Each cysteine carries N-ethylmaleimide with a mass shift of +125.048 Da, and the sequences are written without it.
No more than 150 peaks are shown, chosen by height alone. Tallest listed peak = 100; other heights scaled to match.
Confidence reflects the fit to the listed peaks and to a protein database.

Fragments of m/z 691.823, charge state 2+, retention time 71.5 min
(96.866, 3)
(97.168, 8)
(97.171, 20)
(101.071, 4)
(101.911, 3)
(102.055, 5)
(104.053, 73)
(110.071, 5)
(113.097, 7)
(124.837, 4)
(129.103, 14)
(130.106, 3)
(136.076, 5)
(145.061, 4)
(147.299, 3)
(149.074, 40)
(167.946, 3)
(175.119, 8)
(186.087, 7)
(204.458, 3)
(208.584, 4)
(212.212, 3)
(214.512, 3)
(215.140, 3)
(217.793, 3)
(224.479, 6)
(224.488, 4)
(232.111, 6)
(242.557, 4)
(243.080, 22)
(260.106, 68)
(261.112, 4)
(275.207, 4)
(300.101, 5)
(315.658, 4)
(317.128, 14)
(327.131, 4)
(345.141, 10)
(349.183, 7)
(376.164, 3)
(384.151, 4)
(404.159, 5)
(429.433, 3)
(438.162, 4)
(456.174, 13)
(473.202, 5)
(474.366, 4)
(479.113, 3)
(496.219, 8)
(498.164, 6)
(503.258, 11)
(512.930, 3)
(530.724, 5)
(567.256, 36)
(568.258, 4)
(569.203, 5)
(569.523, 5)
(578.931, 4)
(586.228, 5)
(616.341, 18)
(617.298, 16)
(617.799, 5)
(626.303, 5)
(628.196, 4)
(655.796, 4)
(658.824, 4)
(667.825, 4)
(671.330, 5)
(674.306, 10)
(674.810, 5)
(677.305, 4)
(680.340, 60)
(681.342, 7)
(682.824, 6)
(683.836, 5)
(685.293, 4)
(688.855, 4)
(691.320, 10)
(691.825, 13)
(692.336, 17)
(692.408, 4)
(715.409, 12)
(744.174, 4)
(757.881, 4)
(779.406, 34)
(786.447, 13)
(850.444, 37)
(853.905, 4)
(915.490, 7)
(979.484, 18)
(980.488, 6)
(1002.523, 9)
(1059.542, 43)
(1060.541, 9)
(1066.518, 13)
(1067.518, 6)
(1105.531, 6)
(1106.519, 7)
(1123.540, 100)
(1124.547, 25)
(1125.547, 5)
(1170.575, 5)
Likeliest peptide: MQGSEAVLAM[Oxidation]SSR (near certain, 99%)
PTMs: oxidation on M10; Calculated mass: 1381.6330 Da; Matched intensity: 71%; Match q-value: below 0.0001; Protein: Splicing factor 3B subunit 3 (Sf3b3, Q9W0M7); Residues: 715-727; Organism: Drosophila melanogaster; Observed mass: 1381.631 Da
Peaks accounted for:
101.07	immonium Q
102.06	immonium E
104.05	immonium M
145.06	internal GS
175.12	y1
186.09	internal QG
232.11	a2
243.08	b2-NH3
260.11	b2
261.11	b2 iso1
300.10	b3-NH3
317.13	b3
345.14	internal GSEA
349.18	y3
376.16	a4
404.16	b4
496.22	y4
503.26	y5-CH4SO
567.26	y5
568.26	y5 iso1
586.23	b6-H2O
616.34	y6-CH4SO
617.30	y12-H2O^2
617.80	y12-H2O^2 iso1
626.30	y12^2
680.34	y6
681.34	y6 iso1
682.82	p-H2O^2
685.29	b7-H2O
691.83	p^2
715.41	y7-CH4SO
779.41	y7
786.45	y8-CH4SO
850.44	y8
915.49	y9-CH4SO
979.48	y9
980.49	y9 iso1
1002.52	y10-CH4SO
1059.54	y11-CH4SO
1060.54	y11-CH4SO iso1
1066.52	y10
1067.52	y10 iso1
1105.53	y11-H2O
1106.52	y11-NH3
1123.54	y11
1124.55	y11 iso1
1125.55	y11 iso2

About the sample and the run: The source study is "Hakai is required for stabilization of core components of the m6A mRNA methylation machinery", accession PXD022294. The sample was taken from Drosophila melanogaster. Conditions of this sample: strain: S2R+; material: cells; genotype: control knockdown (lacZ dsRNA). The protein sample was treated with trypsin for digestion. Spectra were recorded on Q Exactive Plus using HCD fragmentation.